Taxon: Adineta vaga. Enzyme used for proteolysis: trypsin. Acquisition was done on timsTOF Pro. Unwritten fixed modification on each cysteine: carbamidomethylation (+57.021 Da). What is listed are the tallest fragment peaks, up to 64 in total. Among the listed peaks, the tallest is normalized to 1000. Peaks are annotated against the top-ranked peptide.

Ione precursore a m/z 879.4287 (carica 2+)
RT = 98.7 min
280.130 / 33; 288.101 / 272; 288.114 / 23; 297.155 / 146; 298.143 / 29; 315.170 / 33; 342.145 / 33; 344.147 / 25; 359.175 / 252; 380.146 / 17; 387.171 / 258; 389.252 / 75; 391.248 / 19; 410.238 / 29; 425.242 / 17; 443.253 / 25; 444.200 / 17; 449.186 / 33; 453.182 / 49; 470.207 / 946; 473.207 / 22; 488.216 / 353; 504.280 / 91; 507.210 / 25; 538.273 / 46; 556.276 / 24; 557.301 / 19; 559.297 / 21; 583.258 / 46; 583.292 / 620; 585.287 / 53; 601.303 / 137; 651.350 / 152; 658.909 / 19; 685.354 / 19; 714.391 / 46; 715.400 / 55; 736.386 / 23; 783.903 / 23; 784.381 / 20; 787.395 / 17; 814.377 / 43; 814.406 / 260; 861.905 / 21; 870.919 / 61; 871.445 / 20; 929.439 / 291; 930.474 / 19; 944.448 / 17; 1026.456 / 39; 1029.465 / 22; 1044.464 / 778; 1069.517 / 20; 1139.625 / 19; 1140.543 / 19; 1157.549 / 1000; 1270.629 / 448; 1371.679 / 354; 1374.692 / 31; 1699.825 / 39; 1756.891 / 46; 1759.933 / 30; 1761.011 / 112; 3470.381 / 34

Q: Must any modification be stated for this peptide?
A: Yes, as follows: acetylation on the N-terminus and oxidation on M1.

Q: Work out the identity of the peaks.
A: int(LDD) at 344.147 | y3 at 389.252 | b4-H2O at 470.207 | b4 at 488.216 | y4 at 504.280 | int(LDDY) at 507.210 | b5-H2O at 583.292 | b5 at 601.303 | y5 at 651.350 | b6 at 714.391 | y6 at 814.406 | parent-NH3++ at 870.919 | y7 at 929.439 | b8 at 944.448 | y8-H2O at 1026.456 | y8 at 1044.464 | y9-NH3 at 1140.543 | y9 at 1157.549 | y10 at 1270.629

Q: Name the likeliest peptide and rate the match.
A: (+42.01)-M(+15.99)NIAILDDYFDTIR 99%

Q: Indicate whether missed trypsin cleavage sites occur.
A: Zero.